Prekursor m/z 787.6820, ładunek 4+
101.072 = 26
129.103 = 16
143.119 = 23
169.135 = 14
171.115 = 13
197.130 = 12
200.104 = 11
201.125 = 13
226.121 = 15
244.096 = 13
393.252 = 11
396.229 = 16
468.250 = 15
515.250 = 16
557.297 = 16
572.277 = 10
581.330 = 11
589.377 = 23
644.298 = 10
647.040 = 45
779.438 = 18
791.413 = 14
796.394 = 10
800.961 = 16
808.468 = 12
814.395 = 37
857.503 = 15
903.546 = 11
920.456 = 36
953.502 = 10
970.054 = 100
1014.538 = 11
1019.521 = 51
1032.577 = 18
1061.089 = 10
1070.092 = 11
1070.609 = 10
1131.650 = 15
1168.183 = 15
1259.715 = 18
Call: AVQDTGIEPVAQPQLELVQVEEGKPVVFK
How sure: strong
Close rivals: none in contention
Formula: C142H231N35O45 | Mass error: +4.0 ppm | Matched intensity: 69% | Bond coverage: 13 of 28 | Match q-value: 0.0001 | Order taken from the database: A1-V2, Q3-T5, I7-E8, P9-Q12, P13-Q14, E16-V18, E22-K24, P25-V26, V27-K29
Ions assigned: y17²⁺ at 970.054, y17³⁺ at 647.040, b8 at 814.395, immonium Q at 101.072, a2 at 143.119, y5 at 589.377, y11 at 1259.715, y9 at 1032.577, b5 at 515.250, PVAQ internal at 396.229, y1-H2O at 129.103, y14²⁺ at 800.961, y10 at 1131.650, QP internal at 226.121, PQLE internal at 468.250, y15²⁺ at 857.503, QD internal at 244.096, b2 at 171.115, y3²⁺ at 197.130, y3 at 393.252, AQ internal at 200.104, PQLEL internal at 581.330, y8 at 903.546, b8-H2O at 796.394, b6 at 572.277, y19-NH3²⁺ at 1061.089

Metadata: Source species: Desulfofundulus sp. TPOSR. Experimental condition: strain: TPOSR (DSM 110707); genome: GCF_011393055.1; material: cells; treatment: lactate (20 mM) as electron donor; time: mid-exponential phase. Enzyme used for proteolysis: trypsin. The instrument in this experiment was Orbitrap Exploris 480; ions were fragmented by HCD.